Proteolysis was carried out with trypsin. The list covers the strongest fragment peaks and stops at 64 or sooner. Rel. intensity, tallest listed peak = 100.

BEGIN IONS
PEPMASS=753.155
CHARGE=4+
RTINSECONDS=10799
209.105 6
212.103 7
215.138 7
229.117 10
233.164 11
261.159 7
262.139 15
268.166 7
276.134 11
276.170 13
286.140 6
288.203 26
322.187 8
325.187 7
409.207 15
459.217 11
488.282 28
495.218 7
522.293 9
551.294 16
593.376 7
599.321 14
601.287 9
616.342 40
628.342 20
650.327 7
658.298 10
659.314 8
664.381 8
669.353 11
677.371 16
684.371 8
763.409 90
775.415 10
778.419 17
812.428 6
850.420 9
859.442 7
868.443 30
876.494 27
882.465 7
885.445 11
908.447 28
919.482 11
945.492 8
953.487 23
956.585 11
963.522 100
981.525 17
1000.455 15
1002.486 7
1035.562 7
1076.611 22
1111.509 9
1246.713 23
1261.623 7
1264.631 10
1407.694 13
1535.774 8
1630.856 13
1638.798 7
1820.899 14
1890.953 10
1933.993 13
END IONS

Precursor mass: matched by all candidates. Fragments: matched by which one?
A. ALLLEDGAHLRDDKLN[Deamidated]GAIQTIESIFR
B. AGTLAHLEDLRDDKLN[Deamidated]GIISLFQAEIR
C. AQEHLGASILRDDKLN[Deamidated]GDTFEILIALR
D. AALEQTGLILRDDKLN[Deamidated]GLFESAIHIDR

Answer: B, AGTLAHLEDLRDDKLN[Deamidated]GIISLFQAEIR.

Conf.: fairly confident
Annotated peaks:
963.522: y(8)
763.409: y(6)
616.342: y(5)
908.447: b(9)
488.282: y(4)
876.494: y(7)
288.203: y(2)
1246.713: y(11)
1076.611: y(9)
551.294: b(6)
1820.899: b(17)
599.321: y(5)-17
1933.993: b(18)
1407.694: b(13)
1630.856: b(15)-18
276.134: int. FQ
233.164: int. LF-28
775.415: b(8)-18
229.117: int. DL
322.187: int. LAH
1535.774: b(14)
664.381: b(7)
261.159: int. LF
215.138: int. TL
212.103: b(3)-18
325.187: b(4)-18
495.218: int. HLED
286.140: int. LN[Deamidated]G
209.105: int. AH